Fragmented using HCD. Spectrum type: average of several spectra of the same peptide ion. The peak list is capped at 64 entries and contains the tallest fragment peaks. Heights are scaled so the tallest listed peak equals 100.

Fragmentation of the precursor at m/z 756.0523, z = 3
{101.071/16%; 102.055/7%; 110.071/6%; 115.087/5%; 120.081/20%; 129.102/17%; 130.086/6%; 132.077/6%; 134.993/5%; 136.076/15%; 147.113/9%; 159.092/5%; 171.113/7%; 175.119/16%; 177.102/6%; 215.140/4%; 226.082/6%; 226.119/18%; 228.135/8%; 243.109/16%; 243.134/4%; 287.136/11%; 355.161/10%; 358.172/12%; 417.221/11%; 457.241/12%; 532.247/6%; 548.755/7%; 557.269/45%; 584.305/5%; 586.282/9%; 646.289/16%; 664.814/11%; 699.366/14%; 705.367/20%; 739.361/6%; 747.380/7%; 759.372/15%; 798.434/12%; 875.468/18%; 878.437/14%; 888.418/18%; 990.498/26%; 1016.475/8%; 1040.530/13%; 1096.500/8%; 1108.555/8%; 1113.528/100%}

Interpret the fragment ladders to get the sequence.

The neutral mass of the precursor (m/z 756.0523, 3+) is 2265.135 Da.

y ladder from the C-terminus, baseline water + proton = 19.018:
y1 175.119: +156.101 = R
y3 417.221: +242.102 = a gap that fits N + Q (order open)
y4 532.247: +115.026 = D
y5 646.289: +114.042 = N
y6 759.372: +113.083 = L/I
y7 888.418: +129.046 = E
y8 1016.475: +128.057 = Q
y9 1113.528: +97.053 = P
Gap between the last y ion and the whole peptide (MH+): 1152.61 = a stretch of undetermined residues

b series (read from the N-terminus; start 1.007, a proton):
b? 287.136: +286.129 = a stretch of undetermined residues
b? 358.172: +71.036 = A
b? 457.241: +99.069 = V
b? 586.282: +129.041 = E
b? 699.366: +113.084 = L/I
b? 798.434: +99.068 = V
b? 1040.530: +242.096 = a gap that fits N + Q (order open)

Across the two ladders, b 1040.530 to the complement of y 1113.528: 113.09 = L/I

From these steps alone: {286.129}AVELV{242.096}LPQELND{242.102}R. Any L could be I.

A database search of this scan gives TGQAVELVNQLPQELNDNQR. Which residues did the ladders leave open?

TGQ accounts for the 286.129 gap (calc. 286.128).
NQ accounts for the 242.096 gap (calc. 242.102).
NQ accounts for the 242.102 gap (calc. 242.102).
The whole peptide comes to 2265.135 Da, against 2265.135 measured.

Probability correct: 99%
Fragment assignments:
101.071 imm. Q
102.055 imm. E
171.113 int AV
175.119 y1
215.140 int EL-CO
226.119 int PQ
228.135 int LN
243.109 int NQ
243.134 int EL
287.136 b3
355.161 int PQE
358.172 b4
417.221 y3
457.241 b5
532.247 y4
548.755 y9-NH3++
557.269 y9++
586.282 b6
646.289 y5
699.366 b7
759.372 y6
798.434 b8
888.418 y7
1016.475 y8
1040.530 b10
1096.500 y9-NH3
1113.528 y9